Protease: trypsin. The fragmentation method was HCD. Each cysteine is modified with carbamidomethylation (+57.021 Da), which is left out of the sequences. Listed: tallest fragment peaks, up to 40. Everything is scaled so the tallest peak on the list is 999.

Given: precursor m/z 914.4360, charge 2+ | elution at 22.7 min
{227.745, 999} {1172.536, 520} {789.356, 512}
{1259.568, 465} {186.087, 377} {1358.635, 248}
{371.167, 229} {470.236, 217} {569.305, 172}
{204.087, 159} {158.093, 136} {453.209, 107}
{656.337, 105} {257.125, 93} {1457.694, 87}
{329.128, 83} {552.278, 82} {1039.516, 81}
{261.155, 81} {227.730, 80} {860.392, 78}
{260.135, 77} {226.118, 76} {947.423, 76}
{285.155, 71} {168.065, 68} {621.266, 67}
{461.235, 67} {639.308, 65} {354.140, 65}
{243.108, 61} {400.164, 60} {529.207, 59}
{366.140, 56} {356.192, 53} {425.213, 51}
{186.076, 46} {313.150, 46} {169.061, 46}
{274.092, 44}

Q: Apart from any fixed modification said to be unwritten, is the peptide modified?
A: Modifications to report: none.

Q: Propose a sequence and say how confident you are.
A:
- NAGQVVSPQSAPACAENK: 99%

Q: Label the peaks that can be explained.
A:
mz,ion
158.093,a2
169.061,b2-NH3
186.087,b2
226.118,internal-PQ
243.108,b3
257.125,internal-AGQ
261.155,y2
285.155,internal-GQV
313.150,internal-SPQ
329.128,internal-PAC
354.140,b4-NH3
356.192,internal-AGQV
371.167,b4
400.164,internal-APAC
453.209,b5-NH3
461.235,y4
470.236,b5
529.207,internal-PACAE
552.278,b6-NH3
569.305,b6
621.266,y5
639.308,b7-NH3
656.337,b7
789.356,y7
860.392,y8
947.423,y9
1039.516,b11
1172.536,y11
1259.568,y12
1358.635,y13
1457.694,y14

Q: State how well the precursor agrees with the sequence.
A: Using the theoretical m/z of 914.4363, one obtains an error of -0.4 ppm.

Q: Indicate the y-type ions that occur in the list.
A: y2, y4, y5, y7, y8, y9, y11, y12, y13 and y14.

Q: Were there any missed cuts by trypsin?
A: There are none.

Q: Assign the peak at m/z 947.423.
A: m/z 947.423 corresponds to y9, i.e. the last 9 residues (SAPACAENK), charge 1+.